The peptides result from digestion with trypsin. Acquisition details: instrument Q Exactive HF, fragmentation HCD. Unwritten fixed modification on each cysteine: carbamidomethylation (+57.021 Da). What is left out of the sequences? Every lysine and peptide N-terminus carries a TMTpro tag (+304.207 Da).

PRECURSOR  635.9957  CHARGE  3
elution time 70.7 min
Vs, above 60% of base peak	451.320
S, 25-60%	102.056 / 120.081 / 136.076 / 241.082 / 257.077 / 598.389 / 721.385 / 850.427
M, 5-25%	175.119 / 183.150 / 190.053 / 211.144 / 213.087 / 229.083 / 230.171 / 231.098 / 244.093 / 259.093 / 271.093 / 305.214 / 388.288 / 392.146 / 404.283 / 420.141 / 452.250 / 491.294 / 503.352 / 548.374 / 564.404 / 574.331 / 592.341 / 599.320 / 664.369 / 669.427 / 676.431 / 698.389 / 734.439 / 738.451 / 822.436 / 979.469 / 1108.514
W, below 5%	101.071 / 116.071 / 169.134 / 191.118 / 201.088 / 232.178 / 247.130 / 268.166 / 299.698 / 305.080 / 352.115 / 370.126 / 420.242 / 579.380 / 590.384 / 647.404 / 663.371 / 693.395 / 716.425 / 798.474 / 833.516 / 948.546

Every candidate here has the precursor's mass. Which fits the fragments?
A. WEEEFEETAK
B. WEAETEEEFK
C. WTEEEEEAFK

WTEEEEEAFK, choice C. b and y ions matched: 2 for A, 4 for B and 11 for C.

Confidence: confident
Assignments:
451.320 y1
598.389 y2
299.698 y2++
669.427 y3
798.474 y4
491.294 b1
592.341 b2
721.385 b3
850.427 b4
979.469 b5
1108.514 b6
574.331 b2-H2O
693.395 a3
822.436 a4
201.088 EA internal
213.087 TE-H2O internal
231.098 TE internal
241.082 EE-H2O internal
259.093 EE internal
102.056 Imm-E
120.081 Imm-F
305.214 intact tag